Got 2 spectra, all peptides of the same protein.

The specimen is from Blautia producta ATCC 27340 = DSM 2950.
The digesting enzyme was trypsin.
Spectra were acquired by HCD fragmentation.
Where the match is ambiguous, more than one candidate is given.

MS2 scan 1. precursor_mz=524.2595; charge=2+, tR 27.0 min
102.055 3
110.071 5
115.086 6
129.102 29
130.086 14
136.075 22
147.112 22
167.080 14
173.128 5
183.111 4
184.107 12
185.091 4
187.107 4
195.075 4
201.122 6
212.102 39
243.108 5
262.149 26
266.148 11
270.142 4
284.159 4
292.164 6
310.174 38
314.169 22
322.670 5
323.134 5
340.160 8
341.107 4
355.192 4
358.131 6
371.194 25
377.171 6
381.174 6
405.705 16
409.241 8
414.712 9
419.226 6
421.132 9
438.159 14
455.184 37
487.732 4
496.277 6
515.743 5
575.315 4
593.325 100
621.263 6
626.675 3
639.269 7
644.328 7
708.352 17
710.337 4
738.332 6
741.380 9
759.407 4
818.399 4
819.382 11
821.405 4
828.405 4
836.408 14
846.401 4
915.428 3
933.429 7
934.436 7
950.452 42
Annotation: 147.11 [y(1)]; 310.17 [y(2)]; 409.24 [y(3)]; 496.28 [y(4)]; 593.33 [y(5)]; 708.35 [y(6)]; 836.41 [y(7)]; 950.45 [y(8)]; 212.10 [b(2)]; 340.16 [b(3)]; 455.18 [b(4)]; 639.27 [b(6)]; 738.33 [b(7)]; 129.10 [y(1)-18]; 130.09 [y(1)-17]; 292.16 [y(2)-18]; 575.32 [y(5)-18]; 818.40 [y(7)-18]; 819.38 [y(7)-17]; 933.43 [y(8)-17]; 195.08 [b(2)-17]; 323.13 [b(3)-17]; 438.16 [b(4)-17]; 621.26 [b(6)-18]; 184.11 [a(2)]; 710.34 [a(7)]; 515.74 [precursor-17^2]; 167.08 [int. PS-18]; 185.09 [int. PS]; 187.11 [int. SV]; 243.11 [int. NQ]; 266.15 [int. PSV-18]; 284.16 [int. PSV]; 358.13 [int. NQD]; 136.08 [imm. Y]; 934.44 [y(8)-17 isotope]
Leading candidate: PNQDPSVYK
Reliability: 99%

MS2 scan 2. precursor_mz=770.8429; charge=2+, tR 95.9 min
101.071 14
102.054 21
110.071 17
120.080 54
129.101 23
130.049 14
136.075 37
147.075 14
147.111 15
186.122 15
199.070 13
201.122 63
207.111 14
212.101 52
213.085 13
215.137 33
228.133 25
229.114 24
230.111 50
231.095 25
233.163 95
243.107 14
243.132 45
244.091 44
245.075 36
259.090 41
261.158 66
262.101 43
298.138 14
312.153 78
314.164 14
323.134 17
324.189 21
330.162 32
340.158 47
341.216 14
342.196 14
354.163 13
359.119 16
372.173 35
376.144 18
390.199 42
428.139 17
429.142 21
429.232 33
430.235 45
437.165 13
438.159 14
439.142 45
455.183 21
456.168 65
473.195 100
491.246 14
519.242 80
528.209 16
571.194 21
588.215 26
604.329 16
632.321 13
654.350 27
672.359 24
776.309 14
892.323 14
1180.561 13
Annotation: 262.10 [y(2)]; 376.14 [y(3)]; 473.20 [y(4)]; 588.22 [y(5)]; 261.16 [b(2)]; 390.20 [b(3)]; 519.24 [b(4)]; 632.32 [b(5)]; 244.09 [y(2)-18]; 245.08 [y(2)-17]; 359.12 [y(3)-17]; 455.18 [y(4)-18]; 456.17 [y(4)-17]; 571.19 [y(5)-17]; 892.32 [y(8)-17]; 233.16 [a(2)]; 491.25 [a(4)]; 604.33 [a(5)]; 212.10 [int. PN]; 213.09 [int. DP]; 215.14 [int. IE-28]; 231.10 [int. EE-28]; 243.11 [int. NQ]; 243.13 [int. IE]; 259.09 [int. EE]; 340.16 [int. PNQ]; 354.16 [int. IEE-18]; 372.17 [int. IEE]; 437.17 [int. GTYD]; 101.07 [imm. Q]; 102.05 [imm. E]; 120.08 [imm. F]; 136.08 [imm. Y]
Leading candidate: FIEEIGTYDPNQD
Reliability: 99%

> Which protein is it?
Small ribosomal subunit protein bS16 (rpsP, A0ABX6J5R7).

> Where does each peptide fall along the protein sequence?
FIEEIGTYDPNQD (33-45), PNQDPSVYK (42-50).

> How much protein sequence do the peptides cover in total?
Covered: 18 of 81 residues = 22%.